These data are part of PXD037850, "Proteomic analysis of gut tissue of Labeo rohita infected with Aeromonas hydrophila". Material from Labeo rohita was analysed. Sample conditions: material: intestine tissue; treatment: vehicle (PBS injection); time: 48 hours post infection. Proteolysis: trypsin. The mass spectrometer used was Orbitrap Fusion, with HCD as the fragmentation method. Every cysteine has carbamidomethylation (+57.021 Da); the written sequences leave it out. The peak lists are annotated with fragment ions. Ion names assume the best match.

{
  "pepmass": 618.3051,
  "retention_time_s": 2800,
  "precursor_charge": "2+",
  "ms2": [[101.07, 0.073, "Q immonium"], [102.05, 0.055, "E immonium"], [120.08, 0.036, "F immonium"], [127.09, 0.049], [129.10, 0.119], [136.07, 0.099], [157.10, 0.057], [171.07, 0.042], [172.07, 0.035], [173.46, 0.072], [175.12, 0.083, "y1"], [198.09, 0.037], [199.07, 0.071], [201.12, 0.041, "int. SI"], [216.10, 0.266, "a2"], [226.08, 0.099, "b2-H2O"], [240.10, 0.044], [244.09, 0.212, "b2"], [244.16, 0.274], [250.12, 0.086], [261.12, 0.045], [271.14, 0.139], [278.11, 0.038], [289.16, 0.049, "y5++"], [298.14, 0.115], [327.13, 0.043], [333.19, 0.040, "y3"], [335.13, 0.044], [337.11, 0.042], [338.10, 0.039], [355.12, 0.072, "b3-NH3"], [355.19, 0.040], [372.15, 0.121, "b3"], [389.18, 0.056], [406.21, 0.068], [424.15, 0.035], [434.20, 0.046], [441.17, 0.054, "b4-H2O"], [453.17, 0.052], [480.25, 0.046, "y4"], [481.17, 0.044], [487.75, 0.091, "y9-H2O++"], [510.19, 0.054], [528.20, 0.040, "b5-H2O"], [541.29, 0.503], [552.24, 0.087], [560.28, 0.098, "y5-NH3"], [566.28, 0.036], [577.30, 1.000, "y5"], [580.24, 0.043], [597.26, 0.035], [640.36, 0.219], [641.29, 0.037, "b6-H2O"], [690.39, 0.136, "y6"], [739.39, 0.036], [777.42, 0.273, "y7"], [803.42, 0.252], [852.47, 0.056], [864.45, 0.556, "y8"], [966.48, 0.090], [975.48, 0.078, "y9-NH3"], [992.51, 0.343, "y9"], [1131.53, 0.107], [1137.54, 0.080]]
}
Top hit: NEQSSIPFGTR
Posterior probability: 0.99
Modifications: none
Formula: C52H82N16O19
Precursor error: +1.2 ppm
Cleavages seen: 8 of 10
Order not fixed by the main ion series: N1-E2, G9-T10